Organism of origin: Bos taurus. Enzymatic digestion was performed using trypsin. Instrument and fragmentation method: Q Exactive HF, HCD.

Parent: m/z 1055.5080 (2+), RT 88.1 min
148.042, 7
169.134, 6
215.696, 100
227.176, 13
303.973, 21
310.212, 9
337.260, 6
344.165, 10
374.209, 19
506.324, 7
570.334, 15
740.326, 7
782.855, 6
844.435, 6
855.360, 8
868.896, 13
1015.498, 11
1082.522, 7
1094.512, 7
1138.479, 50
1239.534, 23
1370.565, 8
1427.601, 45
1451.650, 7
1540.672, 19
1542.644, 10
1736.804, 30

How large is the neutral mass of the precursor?
2109.001 Da. Working: subtract the proton mass 1.00728 from the m/z, then multiply by 2.

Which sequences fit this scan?
LLM(+15.99)PVLGMTPADDFC(+57.02)QGTK [0.99]

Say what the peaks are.
y6+ at 740.326; y7+ at 855.360; y10+ at 1138.479; y11+ at 1239.534; y12+ at 1370.565; y13+ at 1427.601; y14+ at 1540.672; y16+ at 1736.804; y16++ at 868.896; b2+ at 227.176; b3+ at 374.209; b5+ at 570.334; b3-CH4SO+ at 310.212; internal-M(+15.99)PV at 344.165